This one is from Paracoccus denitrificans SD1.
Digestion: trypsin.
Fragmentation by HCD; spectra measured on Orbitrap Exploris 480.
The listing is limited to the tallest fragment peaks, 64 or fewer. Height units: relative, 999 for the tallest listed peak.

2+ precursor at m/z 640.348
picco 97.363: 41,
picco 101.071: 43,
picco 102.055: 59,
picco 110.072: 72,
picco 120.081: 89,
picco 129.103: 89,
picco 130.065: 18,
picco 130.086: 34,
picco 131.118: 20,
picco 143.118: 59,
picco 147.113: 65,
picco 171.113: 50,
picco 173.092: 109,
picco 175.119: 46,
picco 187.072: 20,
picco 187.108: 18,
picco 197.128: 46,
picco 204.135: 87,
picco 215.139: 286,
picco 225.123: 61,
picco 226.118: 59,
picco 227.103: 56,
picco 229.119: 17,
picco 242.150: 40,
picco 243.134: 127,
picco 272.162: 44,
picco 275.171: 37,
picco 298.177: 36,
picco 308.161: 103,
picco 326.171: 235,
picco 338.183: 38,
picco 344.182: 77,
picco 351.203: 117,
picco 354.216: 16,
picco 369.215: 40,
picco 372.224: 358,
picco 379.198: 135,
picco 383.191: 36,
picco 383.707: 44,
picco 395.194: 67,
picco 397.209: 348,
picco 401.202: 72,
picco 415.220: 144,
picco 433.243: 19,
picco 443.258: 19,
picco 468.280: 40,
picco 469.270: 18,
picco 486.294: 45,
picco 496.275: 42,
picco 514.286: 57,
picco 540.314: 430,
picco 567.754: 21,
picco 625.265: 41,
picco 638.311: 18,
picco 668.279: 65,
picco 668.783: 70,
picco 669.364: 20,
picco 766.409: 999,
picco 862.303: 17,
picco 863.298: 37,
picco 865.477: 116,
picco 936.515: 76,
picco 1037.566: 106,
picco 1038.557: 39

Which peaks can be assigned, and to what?
147.113: y1 +K
275.171: y2 +Q
372.224: y3 +P
443.258: y4 +A
540.314: y5 +P
766.409: y7 +PE
383.707: y7++
865.477: y8 +V
433.243: y8++
936.515: y9 +A
1037.566: y10 +T
243.134: b2 +EL
344.182: b3 +T
415.220: b4 +A
514.286: b5 +V
129.103: y1-H2O
130.086: y1-NH3
354.216: y3-H2O
225.123: b2-H2O
326.171: b3-H2O
397.209: b4-H2O
496.275: b5-H2O
102.055: a1
215.139: a2
486.294: a5
143.118: internal AV-CO
171.113: internal AV
173.092: internal TA
197.128: internal VP
226.118: internal PQ
227.103: internal PE
272.162: internal TAV
369.215: internal TAVP
395.194: internal PEPA
101.071: immonium Q

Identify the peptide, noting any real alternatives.
1) ELTAVPEPAPQK, almost certain

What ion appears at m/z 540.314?
m/z 540.314 is y5: the last 5 residues (PAPQK), charge 1+.

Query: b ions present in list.
b2, b3, b4 and b5.

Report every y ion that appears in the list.
y1, y2, y3, y4, y5, y7, y8, y9 and y10.

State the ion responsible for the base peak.
The identity of the m/z 766.409 peak is y7: the last 7 residues (PEPAPQK), charge 1+.